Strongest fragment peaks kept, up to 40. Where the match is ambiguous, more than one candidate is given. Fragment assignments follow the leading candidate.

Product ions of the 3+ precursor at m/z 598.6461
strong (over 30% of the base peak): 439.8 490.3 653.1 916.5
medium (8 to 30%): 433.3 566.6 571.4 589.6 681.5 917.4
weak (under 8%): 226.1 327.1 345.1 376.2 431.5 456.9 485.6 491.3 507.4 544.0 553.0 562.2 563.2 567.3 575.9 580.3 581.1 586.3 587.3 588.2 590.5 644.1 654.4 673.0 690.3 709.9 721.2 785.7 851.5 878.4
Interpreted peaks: {"327.1": "y4 2+", "376.2": "y1", "433.3": "y2", "439.8": "y6 2+", "490.3": "y3", "491.3": "y3 isotope", "507.4": "b7 2+", "553.0": "y8 2+", "571.4": "b8 2+", "586.3": "b3-NH3", "653.1": "b9 2+", "681.5": "b10 2+", "690.3": "b4", "709.9": "b11 2+", "878.4": "y6", "916.5": "b6", "917.4": "b6 isotope"}
Match: [+229.1629]-VC[+57.0215]NSPEPQYGGK[+229.1629]
Confidence: 0.99
Precursor mass error: -1.1 ppm
Intensity explained: 78%
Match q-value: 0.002
Source protein: Thrombospondin-2 (Thbs2, Q03350)
Species: Mus musculus
Observed mass: 1792.916 Da
Order not fixed by the main ion series: V1-S4, P5-E6

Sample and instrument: In terms of species, the sample is from Mus musculus. For digestion, trypsin was used. MS instrument: Orbitrap Fusion Lumos | fragmentation: CID. The fragment scans are low resolution (about ±0.5 m/z).